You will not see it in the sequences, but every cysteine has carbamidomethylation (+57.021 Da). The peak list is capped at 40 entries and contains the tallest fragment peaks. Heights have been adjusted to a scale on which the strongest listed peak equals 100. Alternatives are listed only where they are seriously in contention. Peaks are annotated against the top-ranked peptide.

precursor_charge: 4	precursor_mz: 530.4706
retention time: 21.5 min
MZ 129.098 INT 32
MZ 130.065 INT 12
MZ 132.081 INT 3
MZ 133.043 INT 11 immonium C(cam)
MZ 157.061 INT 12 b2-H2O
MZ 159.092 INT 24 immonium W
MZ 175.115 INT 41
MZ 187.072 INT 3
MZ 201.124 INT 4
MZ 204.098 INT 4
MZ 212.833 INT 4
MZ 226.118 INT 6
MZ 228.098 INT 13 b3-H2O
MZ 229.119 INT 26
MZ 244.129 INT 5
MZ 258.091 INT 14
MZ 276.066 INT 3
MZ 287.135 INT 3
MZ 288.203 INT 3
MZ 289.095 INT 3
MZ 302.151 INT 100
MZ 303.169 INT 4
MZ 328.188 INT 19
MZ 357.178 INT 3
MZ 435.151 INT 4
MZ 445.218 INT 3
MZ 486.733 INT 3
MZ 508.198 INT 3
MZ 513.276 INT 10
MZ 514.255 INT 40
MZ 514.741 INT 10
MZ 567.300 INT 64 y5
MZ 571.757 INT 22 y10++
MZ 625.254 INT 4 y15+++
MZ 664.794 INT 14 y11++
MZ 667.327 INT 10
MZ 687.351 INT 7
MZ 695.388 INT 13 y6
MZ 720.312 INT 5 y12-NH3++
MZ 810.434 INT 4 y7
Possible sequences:
1. SSAPCCQWDGCDKPGTHR, 90%
Chemical formula: C84H127N29O30S3; Mass error: +3.2 ppm; Bond coverage: 6 of 17; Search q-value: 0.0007; Protein match: DnaJ domain protein (BruAb1_1999, Q57AN3); Species: Brucella abortus; Measured neutral mass: 2117.853 Da; Residues the ladder does not order: S1-A3, P4-Q7, D9-C11, P14-R18

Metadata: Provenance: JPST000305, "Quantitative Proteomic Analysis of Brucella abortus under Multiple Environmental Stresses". The specimen is from Brucella abortus. Recorded for this sample: strain: 104-M; material: cells. Digestion was done with trypsin. Instrument: Q Exactive.